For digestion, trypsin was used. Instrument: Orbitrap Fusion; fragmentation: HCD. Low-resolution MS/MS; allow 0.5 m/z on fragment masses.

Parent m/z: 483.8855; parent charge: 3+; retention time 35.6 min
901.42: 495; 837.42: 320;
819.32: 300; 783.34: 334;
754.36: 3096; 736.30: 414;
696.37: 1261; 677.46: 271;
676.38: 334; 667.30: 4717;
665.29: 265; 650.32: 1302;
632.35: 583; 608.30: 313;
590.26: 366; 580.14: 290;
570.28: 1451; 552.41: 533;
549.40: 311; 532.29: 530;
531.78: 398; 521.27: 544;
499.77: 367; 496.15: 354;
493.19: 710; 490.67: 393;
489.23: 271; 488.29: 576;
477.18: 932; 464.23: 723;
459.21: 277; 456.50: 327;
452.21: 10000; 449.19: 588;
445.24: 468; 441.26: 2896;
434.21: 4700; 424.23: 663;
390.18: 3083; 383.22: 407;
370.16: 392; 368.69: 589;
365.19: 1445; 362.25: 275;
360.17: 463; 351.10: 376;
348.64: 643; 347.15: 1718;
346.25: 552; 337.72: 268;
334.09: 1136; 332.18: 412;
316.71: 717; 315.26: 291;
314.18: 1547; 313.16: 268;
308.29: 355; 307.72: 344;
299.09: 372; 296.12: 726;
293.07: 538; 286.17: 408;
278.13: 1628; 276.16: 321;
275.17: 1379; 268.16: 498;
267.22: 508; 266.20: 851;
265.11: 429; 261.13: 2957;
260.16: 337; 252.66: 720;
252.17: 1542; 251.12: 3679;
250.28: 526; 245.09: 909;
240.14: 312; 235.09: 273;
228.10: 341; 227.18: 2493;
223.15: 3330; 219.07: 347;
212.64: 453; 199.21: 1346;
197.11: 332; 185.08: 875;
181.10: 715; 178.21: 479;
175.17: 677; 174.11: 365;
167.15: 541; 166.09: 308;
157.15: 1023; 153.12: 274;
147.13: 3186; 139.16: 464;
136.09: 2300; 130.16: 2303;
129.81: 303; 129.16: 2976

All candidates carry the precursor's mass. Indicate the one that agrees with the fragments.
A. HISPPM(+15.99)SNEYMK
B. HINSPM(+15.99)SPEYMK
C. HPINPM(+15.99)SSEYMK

The answer is B, HINSPM(+15.99)SPEYMK. Matching the b and y ions to the spectrum gives 11 for A, 18 for B and 9 for C.

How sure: very strong
Annotation: 129.16 is y1-H2O | 136.09 is imm Y | 147.13 is y1 | 223.15 is a2 | 251.12 is b2 | 260.16 is y2-H2O | 261.13 is y2-NH3 | 275.17 is b5++ | 278.13 is y2 | 334.09 is y5++ | 347.15 is b3-H2O | 365.19 is b3 | 434.21 is b4-H2O | 441.26 is y3 | 452.21 is b4 | 499.77 is y8++ | 532.29 is b5-NH3 | 570.28 is y4 | 650.32 is y5-NH3 | 667.30 is y5 | 696.37 is b6 | 754.36 is y6 | 783.34 is b7 | 901.42 is y7